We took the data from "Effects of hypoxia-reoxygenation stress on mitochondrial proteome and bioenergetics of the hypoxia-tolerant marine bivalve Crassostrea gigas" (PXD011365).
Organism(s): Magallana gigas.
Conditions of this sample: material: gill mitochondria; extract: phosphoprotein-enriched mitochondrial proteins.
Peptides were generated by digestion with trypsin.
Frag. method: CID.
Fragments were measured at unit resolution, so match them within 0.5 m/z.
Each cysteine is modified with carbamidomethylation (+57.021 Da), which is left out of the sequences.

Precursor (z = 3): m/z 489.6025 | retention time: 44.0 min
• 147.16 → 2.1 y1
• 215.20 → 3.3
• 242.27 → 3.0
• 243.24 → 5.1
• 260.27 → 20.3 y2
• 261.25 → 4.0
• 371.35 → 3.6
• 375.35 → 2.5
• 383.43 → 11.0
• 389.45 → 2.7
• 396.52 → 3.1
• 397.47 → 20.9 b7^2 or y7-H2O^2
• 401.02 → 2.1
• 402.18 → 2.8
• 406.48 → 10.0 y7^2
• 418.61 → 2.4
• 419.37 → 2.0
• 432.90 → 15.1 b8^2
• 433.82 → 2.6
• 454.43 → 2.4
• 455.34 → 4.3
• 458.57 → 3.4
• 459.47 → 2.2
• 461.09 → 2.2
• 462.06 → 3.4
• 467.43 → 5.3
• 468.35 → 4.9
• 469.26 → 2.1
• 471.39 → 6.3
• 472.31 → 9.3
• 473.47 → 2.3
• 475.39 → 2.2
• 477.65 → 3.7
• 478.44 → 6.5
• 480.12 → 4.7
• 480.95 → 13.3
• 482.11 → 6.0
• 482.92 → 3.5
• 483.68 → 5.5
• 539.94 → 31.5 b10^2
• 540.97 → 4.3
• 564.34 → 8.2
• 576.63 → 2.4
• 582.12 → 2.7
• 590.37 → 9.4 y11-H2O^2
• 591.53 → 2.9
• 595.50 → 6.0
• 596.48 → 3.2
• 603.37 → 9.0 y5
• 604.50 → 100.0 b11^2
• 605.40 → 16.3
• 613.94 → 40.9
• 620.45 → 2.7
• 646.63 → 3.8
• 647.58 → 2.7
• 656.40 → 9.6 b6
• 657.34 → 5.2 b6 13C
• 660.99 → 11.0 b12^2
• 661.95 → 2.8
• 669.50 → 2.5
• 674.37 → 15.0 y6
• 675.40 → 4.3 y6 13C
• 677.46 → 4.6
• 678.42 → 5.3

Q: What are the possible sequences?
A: LRSEGLHAVDEIK
Confidence in the match: confident
Not ruled out: nothing close

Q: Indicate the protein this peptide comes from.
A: Saccharopine dehydrogenase (NAD(+), L-glutamate-forming) (A0A8W8LL21), residues 959 to 971; it is shared, with other genes numbering 1.

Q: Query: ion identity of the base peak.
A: m/z 604.50 = b11^2; the first 11 residues (LRSEGLHAVDE), charge 2+.